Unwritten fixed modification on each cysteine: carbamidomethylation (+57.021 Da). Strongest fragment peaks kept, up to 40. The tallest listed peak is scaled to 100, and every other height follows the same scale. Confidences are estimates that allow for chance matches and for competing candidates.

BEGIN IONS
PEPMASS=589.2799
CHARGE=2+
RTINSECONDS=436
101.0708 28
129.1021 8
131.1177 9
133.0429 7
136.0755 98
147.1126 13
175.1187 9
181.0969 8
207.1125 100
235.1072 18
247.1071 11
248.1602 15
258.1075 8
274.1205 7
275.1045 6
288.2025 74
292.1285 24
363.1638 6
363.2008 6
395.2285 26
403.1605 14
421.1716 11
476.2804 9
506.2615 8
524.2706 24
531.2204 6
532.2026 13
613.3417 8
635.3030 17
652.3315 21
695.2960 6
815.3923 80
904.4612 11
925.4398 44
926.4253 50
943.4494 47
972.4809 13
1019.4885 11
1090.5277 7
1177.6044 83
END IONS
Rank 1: AYQYQEFTK (confident)
Mods: none; Molecular formula: C55H76N12O17; Calculated mass: 1176.5451 Da; Bonds covered: 7 of 8; Residues whose order the peaks leave open: A1-Y2
Marked peaks: 207.1125 a2, 136.0755 immonium Y, 815.3923 y6, 926.4253 y7-NH3, 943.4494 y7, 925.4398 y7-H2O, 101.0708 immonium Q, 395.2285 y3, 292.1285 internal-YQ, 524.2706 y4, 652.3315 y5, 235.1072 b2, 635.3030 y5-NH3, 248.1602 y2, 403.1605 internal-YQE-H2O, 147.1126 y1, 421.1716 internal-YQE, 506.2615 y4-H2O, 129.1021 y1-H2O, 258.1075 internal-QE, 363.1638 b3

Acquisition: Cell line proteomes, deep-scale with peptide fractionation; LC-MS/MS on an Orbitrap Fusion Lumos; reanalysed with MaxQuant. Enzyme used for proteolysis: trypsin. Spectrometer: Orbitrap Fusion Lumos.